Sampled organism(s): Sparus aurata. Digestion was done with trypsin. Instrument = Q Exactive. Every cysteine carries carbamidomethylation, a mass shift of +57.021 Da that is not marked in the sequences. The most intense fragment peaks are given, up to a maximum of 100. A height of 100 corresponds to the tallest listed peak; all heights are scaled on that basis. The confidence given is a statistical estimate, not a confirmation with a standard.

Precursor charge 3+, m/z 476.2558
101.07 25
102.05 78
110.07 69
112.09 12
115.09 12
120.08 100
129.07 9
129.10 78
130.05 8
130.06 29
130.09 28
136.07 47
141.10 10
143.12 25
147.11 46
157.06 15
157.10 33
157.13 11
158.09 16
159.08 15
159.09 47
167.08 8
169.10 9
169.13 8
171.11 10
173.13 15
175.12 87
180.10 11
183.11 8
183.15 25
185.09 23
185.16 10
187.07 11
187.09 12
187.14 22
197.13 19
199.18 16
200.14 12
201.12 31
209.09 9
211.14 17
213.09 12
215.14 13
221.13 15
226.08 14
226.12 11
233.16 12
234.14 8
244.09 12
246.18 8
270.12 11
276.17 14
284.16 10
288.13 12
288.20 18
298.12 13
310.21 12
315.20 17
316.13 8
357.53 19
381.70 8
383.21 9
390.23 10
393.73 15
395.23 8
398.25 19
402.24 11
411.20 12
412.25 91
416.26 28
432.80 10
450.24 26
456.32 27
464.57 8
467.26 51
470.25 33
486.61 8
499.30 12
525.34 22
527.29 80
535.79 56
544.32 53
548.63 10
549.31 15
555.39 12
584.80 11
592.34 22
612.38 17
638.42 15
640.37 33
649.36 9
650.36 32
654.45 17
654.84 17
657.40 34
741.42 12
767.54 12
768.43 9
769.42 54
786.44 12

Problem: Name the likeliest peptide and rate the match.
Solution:
- ENLHFLRDNLR 99%

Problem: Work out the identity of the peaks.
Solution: 102.05 [a1+], 110.07 [imm(H)], 112.09 [imm(R-NH3)], 120.08 [imm(F)], 158.09 [y1-NH3+], 175.12 [y1+], 226.08 [b2-H2O+], 244.09 [b2+], 288.20 [y2+], 357.53 [y8+++], 393.73 [y6++], 395.23 [y9+++], 402.24 [y3+], 467.26 [y7++], 470.25 [p-H2O+++], 535.79 [y8++], 592.34 [y9++], 649.36 [y10++]
Apparently also in the isolation window: SPIVVPLVK, 2+, precursor 476.32. Ions: 147.11 [y1+], 185.09 [b2+], 246.18 [y2+], 456.32 [y4+], 555.39 [y5+], 654.45 [y6+], 767.54 [y7+]